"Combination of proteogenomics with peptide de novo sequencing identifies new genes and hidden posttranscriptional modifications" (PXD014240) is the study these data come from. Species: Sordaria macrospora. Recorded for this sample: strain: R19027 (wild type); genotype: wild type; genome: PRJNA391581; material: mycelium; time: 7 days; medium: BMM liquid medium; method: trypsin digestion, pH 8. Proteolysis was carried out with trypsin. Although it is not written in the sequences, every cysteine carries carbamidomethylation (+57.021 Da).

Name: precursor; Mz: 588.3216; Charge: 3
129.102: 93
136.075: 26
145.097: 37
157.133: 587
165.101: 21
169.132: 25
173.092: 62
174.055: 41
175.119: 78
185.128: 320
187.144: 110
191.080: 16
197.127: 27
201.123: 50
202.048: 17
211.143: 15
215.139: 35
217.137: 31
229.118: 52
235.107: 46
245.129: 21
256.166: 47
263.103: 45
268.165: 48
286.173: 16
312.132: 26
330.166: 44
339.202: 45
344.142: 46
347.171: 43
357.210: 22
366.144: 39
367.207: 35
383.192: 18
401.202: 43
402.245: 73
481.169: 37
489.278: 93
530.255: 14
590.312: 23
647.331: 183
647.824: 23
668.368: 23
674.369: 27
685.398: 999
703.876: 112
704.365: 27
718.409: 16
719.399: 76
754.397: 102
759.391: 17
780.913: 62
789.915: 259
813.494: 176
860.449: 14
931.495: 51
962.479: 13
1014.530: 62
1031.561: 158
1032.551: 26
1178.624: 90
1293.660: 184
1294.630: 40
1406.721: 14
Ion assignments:
175.119	y1
402.245	y3
489.278	y4
685.398	y6
813.494	y7
1031.561	y8
1178.624	y9
1293.660	y10
647.331	y10^2+
703.876	y11^2+
754.397	y12^2+
789.915	y13^2+
185.128	b2
256.166	b3
357.210	b4
668.368	y6-NH3
1014.530	y8-NH3
780.913	y13-H2O^2+
339.202	b4-H2O
157.133	a2
145.097	internal AT-CO
169.132	internal PV-CO
173.092	internal AT
187.144	internal TI-CO
197.127	internal PV
201.123	internal ID-CO
215.139	internal TI
229.118	internal ID
235.107	internal DF-CO
263.103	internal DF
268.165	internal LAT-H2O
286.173	internal LAT
330.166	internal TID
347.171	internal W(diox)K
366.144	internal FW(diox)
401.202	internal ATID
481.169	internal DFW(diox)
Putative IDs:
1) ALATIDFW(diox)KPVSNIR (confidence 90%)
PTMs: dioxidation on W8
Formula: C81H127N21O23
Theoretical neutral mass: 1761.9414 Da
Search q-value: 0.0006
From protein: Transketolase (SMACR_04018, A0A8S8ZPE7)
Protein positions: 661-675
Precursor neutral mass: 1761.943 Da
Order not shown by the fragments: A1-L2, P10-V11, N13-I14